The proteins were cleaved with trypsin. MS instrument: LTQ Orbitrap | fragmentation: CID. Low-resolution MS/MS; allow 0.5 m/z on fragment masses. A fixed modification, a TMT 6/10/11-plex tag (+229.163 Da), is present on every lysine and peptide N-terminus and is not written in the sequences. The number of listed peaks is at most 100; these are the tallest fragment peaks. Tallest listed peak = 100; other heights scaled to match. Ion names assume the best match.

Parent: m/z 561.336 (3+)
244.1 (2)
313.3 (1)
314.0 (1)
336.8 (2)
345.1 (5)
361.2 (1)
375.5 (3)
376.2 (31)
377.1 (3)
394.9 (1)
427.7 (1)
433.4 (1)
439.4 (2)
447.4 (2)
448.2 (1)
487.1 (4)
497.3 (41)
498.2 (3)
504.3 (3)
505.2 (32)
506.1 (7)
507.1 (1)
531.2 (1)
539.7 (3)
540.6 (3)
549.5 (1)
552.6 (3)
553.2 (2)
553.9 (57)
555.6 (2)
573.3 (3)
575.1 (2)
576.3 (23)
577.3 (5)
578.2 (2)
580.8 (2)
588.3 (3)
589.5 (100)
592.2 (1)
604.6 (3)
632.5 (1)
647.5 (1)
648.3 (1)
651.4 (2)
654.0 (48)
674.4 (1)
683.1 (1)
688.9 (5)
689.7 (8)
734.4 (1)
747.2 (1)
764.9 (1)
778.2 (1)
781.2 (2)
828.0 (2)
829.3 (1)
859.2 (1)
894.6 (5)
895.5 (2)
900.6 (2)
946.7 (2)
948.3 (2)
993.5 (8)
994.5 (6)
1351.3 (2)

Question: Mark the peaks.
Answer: y4^2 = 345.1; y1 = 376.2; y1 13C = 377.1; b7^2 = 497.3; y2 = 505.2; y2 13C = 506.1; b8^2 = 553.9; b3 = 573.3; y3 = 576.3; y3 13C = 577.3; b9^2 = 589.5; b10^2 = 654.0; b6 = 894.6; b6 13C = 895.5; b7 = 993.5; b7 13C = 994.5

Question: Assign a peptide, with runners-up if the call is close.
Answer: {"MVLSSFVLAEK": 0.99}

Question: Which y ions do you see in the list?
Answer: y1, y2, y3 and y4.

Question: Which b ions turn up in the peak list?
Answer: b3, b6, b7, b8, b9 and b10.